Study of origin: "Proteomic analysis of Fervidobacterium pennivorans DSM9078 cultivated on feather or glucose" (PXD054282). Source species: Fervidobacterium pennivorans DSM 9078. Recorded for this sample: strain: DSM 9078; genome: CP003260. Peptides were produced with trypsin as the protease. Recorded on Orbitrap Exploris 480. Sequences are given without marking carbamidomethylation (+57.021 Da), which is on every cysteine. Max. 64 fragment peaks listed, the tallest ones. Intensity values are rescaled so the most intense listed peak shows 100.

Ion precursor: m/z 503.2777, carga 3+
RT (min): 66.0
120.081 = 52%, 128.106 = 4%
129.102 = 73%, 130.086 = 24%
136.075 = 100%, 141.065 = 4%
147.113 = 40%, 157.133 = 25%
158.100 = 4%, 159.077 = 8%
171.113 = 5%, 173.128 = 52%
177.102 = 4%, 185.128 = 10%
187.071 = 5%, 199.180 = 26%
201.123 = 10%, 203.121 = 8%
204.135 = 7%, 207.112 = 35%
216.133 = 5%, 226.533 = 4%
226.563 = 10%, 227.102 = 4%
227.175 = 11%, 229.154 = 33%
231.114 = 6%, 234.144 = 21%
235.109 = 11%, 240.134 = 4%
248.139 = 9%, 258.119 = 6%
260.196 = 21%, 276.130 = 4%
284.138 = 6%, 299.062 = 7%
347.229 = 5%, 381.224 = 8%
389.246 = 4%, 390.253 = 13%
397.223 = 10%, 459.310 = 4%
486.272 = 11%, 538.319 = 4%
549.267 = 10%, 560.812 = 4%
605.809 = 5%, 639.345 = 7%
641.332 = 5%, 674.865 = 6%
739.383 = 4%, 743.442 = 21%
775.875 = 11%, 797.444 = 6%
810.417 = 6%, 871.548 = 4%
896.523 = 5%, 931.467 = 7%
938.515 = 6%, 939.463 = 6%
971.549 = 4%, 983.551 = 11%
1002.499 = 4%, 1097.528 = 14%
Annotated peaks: 147.113 y1, 204.135 y2, 739.383 y6, 810.417 y7, 939.463 y8, 1097.528 y10, 549.267 y10++, 605.809 y11++, 641.332 y12++, 227.175 b2, 129.102 y1-H2O, 130.086 y1-NH3, 199.180 a2, 120.081 immonium F
Assignment: ILAIGTEAKEMFGK
Reliability: 0.99
Modified residues: none; Bonds covered: 8 of 13; Source protein: Cell shape-determining protein MreB (mreB, H9UD07); Residues: 41-54; Neutral mass: 1506.811 Da; Order not shown by the fragments: G5-T6, K9-F12